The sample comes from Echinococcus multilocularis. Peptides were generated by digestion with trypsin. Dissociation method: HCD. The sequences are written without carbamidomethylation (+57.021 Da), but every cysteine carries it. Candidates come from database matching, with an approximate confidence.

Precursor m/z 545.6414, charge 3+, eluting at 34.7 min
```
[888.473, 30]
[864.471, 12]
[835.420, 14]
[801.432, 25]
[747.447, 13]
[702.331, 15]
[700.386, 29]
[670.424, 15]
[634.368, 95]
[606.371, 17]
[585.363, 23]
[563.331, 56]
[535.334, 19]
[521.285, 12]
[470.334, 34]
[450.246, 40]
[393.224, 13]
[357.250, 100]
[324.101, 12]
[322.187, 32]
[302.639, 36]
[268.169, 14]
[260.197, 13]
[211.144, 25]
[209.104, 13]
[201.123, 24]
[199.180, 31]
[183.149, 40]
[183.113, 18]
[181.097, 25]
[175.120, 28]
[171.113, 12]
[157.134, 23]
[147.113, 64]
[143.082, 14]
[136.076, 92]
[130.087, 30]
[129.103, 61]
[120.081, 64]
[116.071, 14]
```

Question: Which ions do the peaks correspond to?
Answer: 147.11 -> y1 +K, 260.20 -> y2 +I, 357.25 -> y3 +P, 470.33 -> y4 +L, 585.36 -> y5 +D, 700.39 -> y6 +D, 801.43 -> y7 +T, 888.47 -> y8 +S, 322.19 -> b3 +ALH, 393.22 -> b4 +A, 450.25 -> b5 +G, 563.33 -> b6 +L, 634.37 -> b7 +A, 747.45 -> b8 +L, 129.10 -> y1-H2O, 130.09 -> y1-NH3, 157.13 -> a2, 535.33 -> a6, 606.37 -> a7, 171.11 -> int. GL, 183.11 -> int. LS-H2O, 183.15 -> int. LP-CO, 201.12 -> int. LS, 209.10 -> int. HA, 211.14 -> int. LP

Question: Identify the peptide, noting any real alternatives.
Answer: ALHAGLALSTDDLPIK (almost certain, 99%)

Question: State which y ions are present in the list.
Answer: y1, y2, y3, y4, y5, y6, y7 and y8.

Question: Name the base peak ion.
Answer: m/z 357.250 = y3; the last 3 residues (PIK), charge 1+.

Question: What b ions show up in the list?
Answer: b3, b4, b5, b6, b7 and b8.

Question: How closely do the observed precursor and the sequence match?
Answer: Theory gives m/z 545.6419; the error is then -0.9 ppm.